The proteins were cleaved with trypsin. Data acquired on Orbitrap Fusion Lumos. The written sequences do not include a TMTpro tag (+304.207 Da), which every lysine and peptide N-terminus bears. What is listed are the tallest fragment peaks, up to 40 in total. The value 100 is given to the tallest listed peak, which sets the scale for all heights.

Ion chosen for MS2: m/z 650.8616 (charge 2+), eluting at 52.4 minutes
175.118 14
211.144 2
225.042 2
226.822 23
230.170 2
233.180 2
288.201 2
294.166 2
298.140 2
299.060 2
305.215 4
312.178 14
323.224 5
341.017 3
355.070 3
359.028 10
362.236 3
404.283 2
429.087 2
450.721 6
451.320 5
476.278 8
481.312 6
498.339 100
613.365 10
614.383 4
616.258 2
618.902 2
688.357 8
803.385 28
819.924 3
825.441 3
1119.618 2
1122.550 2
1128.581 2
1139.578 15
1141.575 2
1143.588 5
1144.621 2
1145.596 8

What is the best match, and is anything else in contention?
GNPDDPLLR
Confidence: 0.99

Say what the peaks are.
175.118 is y1, 211.144 is internal PL, 288.201 is y2, 305.215 is whole tag, 362.236 is b1, 476.278 is b2, 481.312 is y4-NH3, 498.339 is y4, 613.365 is y5, 688.357 is b4, 803.385 is b5, 825.441 is y7

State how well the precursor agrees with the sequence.
Referenced to the computed m/z of 650.8627, the error is -1.6 ppm.

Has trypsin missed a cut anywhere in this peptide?
None were missed.

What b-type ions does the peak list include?
b1, b2, b4 and b5.